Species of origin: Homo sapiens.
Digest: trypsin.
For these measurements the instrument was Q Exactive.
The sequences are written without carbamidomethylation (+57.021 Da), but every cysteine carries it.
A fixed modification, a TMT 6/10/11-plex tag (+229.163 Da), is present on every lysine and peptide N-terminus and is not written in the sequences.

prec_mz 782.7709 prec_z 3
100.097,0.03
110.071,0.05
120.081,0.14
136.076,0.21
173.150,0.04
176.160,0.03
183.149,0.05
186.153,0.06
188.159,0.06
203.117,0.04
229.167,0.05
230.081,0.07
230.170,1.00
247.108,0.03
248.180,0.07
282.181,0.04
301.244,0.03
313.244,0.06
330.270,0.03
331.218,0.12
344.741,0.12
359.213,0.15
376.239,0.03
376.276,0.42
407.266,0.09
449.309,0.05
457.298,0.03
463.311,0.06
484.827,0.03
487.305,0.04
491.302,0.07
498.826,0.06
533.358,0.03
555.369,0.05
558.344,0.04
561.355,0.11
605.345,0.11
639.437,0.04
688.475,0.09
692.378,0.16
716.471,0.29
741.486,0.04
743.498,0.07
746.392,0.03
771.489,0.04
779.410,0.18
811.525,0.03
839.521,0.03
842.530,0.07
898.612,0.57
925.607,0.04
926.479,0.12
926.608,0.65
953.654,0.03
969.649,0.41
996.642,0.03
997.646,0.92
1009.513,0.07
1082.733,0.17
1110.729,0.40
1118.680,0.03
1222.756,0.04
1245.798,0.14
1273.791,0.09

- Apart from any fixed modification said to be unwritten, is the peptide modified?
  Yes, list oxidation on M8.

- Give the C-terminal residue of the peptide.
  Residue: lysine (K).

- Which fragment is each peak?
  y1 = 376.276 | y2 = 491.302 | y3 = 605.345 | y4 = 692.378 | y5 = 779.410 | y6 = 926.479 | b1 = 359.213 | b2 = 716.471 | b3^2 = 407.266 | b4 = 926.608 | b5 = 997.646 | b6 = 1110.729 | b7 = 1273.791 | y7-CH4SO = 1009.513 | a1 = 331.218 | a2 = 688.475 | a4 = 898.612 | a5 = 969.649 | a6 = 1082.733 | a7 = 1245.798 | internal-PLA = 282.181 | internal-KPLA = 639.437 | immonium F = 120.081 | immonium Y = 136.076 | whole tag = 230.170

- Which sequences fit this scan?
  EKPLALYM[+15.9949]FSSNDK, high, 99%

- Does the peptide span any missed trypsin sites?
  None.

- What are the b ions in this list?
  b1, b2, b3, b4, b5, b6 and b7.